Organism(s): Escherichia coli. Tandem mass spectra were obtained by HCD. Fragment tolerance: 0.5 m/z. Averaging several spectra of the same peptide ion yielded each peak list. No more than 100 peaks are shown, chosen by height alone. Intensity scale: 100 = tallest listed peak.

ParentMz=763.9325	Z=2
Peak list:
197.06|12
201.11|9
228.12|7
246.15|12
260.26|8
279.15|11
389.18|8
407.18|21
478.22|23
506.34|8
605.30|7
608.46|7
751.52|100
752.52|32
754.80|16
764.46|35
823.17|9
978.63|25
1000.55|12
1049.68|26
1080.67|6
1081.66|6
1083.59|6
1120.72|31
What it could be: {"DYQAANIPVLPVVK": "90%"}
Modifications: none | Formula: C71H115N17O20 | Calculated monoisotopic mass: 1525.8504 Da | Bonds covered: 6 of 13 | Protein: Protoheme IX farnesyltransferase (cyoE, P0AEA5)
Marked peaks: 246.15: y2, 751.52: y7, 978.63: y9, 1049.68: y10, 1120.72: y11, 279.15: b2, 407.18: b3, 478.22: b4, 228.12: y2-H2O, 389.18: b3-H2O, 754.80: parent-H2O++, 752.52: y7 M+1